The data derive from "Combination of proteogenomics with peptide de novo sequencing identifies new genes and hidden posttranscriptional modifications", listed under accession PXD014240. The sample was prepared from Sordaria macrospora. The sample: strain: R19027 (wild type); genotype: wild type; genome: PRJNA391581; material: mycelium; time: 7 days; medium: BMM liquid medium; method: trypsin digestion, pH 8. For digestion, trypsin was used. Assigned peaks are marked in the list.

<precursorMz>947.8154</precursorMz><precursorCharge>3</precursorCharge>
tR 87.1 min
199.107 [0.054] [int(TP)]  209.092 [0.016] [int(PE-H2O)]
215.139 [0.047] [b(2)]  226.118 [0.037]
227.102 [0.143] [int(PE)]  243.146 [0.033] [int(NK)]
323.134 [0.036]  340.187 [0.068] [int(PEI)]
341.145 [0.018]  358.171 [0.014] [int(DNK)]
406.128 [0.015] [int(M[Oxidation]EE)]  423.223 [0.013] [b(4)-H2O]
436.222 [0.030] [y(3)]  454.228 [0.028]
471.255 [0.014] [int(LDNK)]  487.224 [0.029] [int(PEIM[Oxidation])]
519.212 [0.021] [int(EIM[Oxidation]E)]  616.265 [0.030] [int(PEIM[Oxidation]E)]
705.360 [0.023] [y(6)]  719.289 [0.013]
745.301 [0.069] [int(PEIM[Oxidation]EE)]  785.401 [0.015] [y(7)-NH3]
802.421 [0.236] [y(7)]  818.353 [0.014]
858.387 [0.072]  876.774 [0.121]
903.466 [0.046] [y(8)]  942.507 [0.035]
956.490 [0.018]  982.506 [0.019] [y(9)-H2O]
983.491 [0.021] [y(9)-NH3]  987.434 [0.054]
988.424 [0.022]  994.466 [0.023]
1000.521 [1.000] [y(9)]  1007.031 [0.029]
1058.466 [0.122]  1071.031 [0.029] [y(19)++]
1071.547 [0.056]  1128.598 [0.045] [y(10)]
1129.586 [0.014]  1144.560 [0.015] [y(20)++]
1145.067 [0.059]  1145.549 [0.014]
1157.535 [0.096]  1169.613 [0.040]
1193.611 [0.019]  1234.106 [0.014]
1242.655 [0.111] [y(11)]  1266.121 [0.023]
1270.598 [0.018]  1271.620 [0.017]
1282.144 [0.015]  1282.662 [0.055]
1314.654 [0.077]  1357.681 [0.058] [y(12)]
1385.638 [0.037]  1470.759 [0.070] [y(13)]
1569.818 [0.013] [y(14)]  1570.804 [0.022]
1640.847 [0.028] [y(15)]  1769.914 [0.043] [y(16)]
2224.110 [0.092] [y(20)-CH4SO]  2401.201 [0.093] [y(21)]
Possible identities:
1. LTPEIM[Oxidation]EEIEAVLDNKPTPPATFNR, probability 99%
Formula: C125H201N31O42S; Monoisotopic mass: 2840.4266 Da; Mass error: -0.8 ppm; Bonds covered: 16 of 24; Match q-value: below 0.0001; Protein: NADP-dependent oxidoreductase domain-containing protein (SMACR_00541, A0A8S8ZX50); Residues: 377-401; Species: Sordaria macrospora